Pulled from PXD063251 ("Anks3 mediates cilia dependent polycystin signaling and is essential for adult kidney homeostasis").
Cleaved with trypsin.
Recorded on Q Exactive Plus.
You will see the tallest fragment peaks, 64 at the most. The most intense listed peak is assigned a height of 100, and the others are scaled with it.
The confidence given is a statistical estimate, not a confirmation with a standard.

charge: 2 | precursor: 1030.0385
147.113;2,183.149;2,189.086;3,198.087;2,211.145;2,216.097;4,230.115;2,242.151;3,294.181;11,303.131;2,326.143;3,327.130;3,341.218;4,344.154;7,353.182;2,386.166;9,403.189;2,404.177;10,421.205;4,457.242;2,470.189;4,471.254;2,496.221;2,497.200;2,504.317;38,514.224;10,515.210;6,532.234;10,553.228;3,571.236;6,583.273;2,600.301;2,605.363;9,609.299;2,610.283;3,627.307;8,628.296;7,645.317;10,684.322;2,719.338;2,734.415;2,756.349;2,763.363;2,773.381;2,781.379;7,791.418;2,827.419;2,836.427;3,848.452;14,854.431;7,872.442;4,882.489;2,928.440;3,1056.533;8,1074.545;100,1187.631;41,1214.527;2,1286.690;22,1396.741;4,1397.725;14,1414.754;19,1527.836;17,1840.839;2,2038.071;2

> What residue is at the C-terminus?
Lysine, i.e. K.

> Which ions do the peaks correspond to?
y1 +K 147.113, y2 +F 294.181, y4 +PI 504.317, y5 +T 605.363, y6 +E 734.415, y7 +G 791.418, y8 +G 848.452, y10 +PE 1074.545, y11 +L 1187.631, y12 +V 1286.690, y13 +Q 1414.754, y14 +I 1527.836, b2 +ST 189.086, b3 +N 303.131, b4 +T 404.177, b5 +Q 532.234, b6 +I 645.317, b7 +Q 773.381, b8 +V 872.442, y10-H2O 1056.533, y13-H2O 1396.741, y13-NH3 1397.725, b4-H2O 386.166, b5-H2O 514.224, b5-NH3 515.210, b6-H2O 627.307, b6-NH3 628.296, b7-NH3 756.349, b8-H2O 854.431, internal LP-CO 183.149, internal TN-H2O 198.087, internal LP 211.145, internal TN 216.097, internal TQ 230.115, internal QI 242.151, internal NTQ-H2O 326.143, internal IQV 341.218, internal NTQ 344.154, internal NTQI 457.242, internal PEGGE 470.189, internal TQIQ 471.254, internal PEGGET 571.236

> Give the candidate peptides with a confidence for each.
STNTQIQVLPEGGETPIFK (almost certain)

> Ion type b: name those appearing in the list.
b2, b3, b4, b5, b6, b7 and b8.

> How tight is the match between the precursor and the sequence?
Against the calculated m/z of 1030.0389, the error is -0.4 ppm.